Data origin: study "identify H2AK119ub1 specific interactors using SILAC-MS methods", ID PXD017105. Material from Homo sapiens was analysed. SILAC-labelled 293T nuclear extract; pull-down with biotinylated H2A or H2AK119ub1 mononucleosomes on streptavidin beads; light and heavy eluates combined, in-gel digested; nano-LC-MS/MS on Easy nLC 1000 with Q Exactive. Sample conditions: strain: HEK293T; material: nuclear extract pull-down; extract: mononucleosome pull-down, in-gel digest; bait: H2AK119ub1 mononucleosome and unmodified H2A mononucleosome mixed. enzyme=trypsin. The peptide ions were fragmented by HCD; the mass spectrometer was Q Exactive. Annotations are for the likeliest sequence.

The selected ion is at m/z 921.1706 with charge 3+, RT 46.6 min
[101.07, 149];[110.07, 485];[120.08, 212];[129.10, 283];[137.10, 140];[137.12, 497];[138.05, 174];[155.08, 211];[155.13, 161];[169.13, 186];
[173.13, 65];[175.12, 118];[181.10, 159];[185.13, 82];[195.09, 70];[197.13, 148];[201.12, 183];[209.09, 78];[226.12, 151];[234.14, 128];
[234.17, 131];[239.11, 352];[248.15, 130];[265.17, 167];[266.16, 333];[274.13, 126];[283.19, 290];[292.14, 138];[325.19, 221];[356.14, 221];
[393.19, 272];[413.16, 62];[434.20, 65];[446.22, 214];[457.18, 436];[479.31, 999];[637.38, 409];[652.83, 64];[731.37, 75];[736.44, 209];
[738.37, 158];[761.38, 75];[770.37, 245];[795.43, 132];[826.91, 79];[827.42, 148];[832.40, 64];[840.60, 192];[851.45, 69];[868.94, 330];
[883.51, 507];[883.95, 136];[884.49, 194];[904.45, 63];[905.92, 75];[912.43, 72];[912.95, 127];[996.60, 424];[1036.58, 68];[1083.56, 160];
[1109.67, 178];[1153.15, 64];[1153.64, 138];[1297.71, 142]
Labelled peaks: 155.13 = y1 | 283.19 = y2 | 479.31 = y4 | 637.38 = y6 | 736.44 = y7 | 883.51 = y8 | 996.60 = y9 | 1109.67 = y10 | 1036.58 = y19^2 | 1153.15 = y21^2 | 356.14 = b3 | 457.18 = b4 | 770.37 = b14^2 | 826.91 = b15^2 | 137.12 = y1-18 | 265.17 = y2-18 | 266.16 = y2-17 | 155.08 = b2-64 | 292.14 = b3-64 | 393.19 = b4-64 | 761.38 = b14-18^2 | 169.13 = internal PV-28 | 197.13 = internal PV | 234.17 = internal PK(+8) | 239.11 = internal HT | 325.19 = internal PVQ | 101.07 = Q immonium | 110.07 = H immonium | 120.08 = F immonium | 827.42 = b15^2 iso1 | 1153.64 = y21^2 iso1
First choice: AM(ox)HTPK(+8)PSVGEEK(+8)DIIIFVGTPVQK(+8)
Confidence: highly likely, 95%
PTMs: oxidation on M2, a heavy SILAC label on K6, a heavy SILAC label on K13 and a heavy SILAC label on K25
Chemical formula: C105[13C]18H201N25[15N]6O37S
Theoretical neutral mass: 2760.4946 Da
Precursor mass error: -1.7 ppm
Protein's organism: Homo sapiens
Measured neutral mass: 2760.490 Da
Residues the ladder does not order: A1-H3, P5-K6, P7-D14, G20-T21, P22-V23